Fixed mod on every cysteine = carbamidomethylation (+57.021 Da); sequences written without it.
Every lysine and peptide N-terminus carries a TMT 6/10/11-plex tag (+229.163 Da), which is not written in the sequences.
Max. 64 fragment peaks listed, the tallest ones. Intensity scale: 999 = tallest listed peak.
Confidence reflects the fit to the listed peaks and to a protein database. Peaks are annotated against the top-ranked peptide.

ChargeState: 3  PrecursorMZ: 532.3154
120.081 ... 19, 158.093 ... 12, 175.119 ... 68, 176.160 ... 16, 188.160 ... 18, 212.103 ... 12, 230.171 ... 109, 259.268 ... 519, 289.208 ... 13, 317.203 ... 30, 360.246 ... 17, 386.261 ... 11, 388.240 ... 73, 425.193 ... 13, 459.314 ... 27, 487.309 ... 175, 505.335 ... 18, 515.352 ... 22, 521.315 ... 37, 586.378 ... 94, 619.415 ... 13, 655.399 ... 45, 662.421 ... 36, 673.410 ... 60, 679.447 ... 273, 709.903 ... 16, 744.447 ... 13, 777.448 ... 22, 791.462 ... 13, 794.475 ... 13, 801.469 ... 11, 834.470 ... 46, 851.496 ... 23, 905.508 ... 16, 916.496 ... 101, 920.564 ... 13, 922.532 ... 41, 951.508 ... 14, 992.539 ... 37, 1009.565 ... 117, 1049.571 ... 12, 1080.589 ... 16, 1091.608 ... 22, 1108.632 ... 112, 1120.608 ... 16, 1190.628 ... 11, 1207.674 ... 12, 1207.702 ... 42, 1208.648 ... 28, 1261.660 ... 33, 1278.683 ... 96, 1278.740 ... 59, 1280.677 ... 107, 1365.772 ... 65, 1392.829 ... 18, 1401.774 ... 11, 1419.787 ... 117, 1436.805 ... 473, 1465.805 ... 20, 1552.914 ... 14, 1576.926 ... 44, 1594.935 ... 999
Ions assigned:
ion	m/z
y1+ +R	175.119
y3+ +FK	679.447
y4+ +D	794.475
y5+ +G	851.496
y6+ +A	922.532
y7+ +S	1009.565
y8+ +V	1108.632
y9+ +V	1207.702
y10+ +A	1278.740
b1+ +S	317.203
b2+ +A	388.240
b3+ +V	487.309
b4+ +V	586.378
b5+ +S	673.410
b6+ +A	744.447
b7+ +G	801.469
b8+ +D	916.496
y1-NH3+	158.093
y2-NH3+	515.352
y3-NH3+	662.421
y4-NH3+	777.448
y5-NH3+	834.470
y6-NH3+	905.508
y7-NH3+	992.539
y8-NH3+	1091.608
b5-H2O+	655.399
a1+	289.208
a2+	360.246
a3+	459.314
prec+	1594.935
imm F	120.081
whole tag	230.171
First choice: SAVVSAGDFKR (very high, 99%)
PTMs: only the fixed ones
Elemental formula: C65[13C]8H121N17[15N]2O20
Theoretical neutral mass: 1593.9244 Da
Precursor mass error: -0.0 ppm
Explained intensity: 60%
Bond coverage: 9 of 10
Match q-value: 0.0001
Protein: Large ribosomal subunit protein bL35 (rpmI, P55874)
Taxon: Bacillus subtilis
Neutral mass: 1593.924 Da

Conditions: Sample species: Bacillus subtilis PY79. Sample conditions: strain: PY79; material: mature spores; extract: high pH reversed-phase peptide fraction; fraction: 6. Digestion enzyme: trypsin. The mass spectrometer was Orbitrap Fusion.